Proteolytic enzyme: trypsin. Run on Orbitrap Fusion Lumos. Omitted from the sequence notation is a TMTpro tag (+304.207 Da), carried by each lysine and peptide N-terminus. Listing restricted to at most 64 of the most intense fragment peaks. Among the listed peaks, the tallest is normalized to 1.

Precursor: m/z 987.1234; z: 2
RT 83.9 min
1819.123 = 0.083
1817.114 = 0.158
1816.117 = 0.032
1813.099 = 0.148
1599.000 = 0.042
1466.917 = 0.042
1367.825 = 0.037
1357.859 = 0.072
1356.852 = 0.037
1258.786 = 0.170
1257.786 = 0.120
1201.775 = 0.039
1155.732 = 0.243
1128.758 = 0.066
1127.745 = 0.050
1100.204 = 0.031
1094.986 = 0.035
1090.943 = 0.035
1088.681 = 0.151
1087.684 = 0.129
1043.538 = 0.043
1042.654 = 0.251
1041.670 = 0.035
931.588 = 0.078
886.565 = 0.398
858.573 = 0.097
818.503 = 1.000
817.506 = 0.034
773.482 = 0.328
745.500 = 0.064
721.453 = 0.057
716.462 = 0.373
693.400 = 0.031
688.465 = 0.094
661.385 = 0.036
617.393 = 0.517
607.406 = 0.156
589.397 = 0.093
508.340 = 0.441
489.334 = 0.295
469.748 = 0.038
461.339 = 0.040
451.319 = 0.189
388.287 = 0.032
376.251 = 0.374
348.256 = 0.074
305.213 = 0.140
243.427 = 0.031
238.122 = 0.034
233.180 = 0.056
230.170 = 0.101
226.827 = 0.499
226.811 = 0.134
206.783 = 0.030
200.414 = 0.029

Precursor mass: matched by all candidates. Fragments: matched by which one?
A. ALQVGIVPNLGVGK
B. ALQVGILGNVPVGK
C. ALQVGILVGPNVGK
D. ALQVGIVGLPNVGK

Candidate D, ALQVGIVGLPNVGK. Matched b and y ion counts: 12 for A, 12 for B, 15 for C and 17 for D.

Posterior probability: 0.99
Fragment assignments:
818.503  y5
617.393  b3
508.340  y2
886.565  b6
376.251  b1
716.462  b4
773.482  b5
489.334  b2
1042.654  b8
1155.732  b9
451.319  y1
1258.786  y10 M+1
607.406  y3
1088.681  y8 M+1
305.213  cleaved tag
1087.684  y8
1257.786  y10
858.573  a6
688.465  a4
589.397  a3
931.588  y6
348.256  a1
721.453  y4
1127.745  a9
461.339  a2
1356.852  y11